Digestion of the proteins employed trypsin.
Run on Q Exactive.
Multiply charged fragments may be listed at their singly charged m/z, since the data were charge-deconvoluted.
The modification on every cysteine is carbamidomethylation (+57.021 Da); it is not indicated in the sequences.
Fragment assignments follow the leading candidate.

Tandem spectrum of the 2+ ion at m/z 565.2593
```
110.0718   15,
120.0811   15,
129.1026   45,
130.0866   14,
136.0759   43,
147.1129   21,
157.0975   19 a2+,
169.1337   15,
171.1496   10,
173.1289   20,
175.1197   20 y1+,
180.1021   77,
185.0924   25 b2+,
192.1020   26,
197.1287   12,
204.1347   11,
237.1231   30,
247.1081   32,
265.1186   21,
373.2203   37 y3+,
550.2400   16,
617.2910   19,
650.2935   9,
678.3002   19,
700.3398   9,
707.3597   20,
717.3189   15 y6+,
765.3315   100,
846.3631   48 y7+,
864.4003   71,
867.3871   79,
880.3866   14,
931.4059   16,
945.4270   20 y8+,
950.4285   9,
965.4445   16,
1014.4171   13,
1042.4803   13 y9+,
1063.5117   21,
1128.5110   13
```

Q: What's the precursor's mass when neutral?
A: 1128.504 Da, from (m/z − 1.00728) × 2.

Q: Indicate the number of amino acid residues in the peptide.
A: 10 amino acid residues.

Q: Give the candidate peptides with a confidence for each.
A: SPVEDNDPTR
Match confidence: secure, 99%

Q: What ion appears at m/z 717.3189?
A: The peak at m/z 717.3189 is the ion y6+, which here means the last 6 residues (DNDPTR), charge 1+.

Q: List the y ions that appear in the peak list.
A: y1, y3, y6, y7, y8 and y9.

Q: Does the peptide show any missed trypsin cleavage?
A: No, none.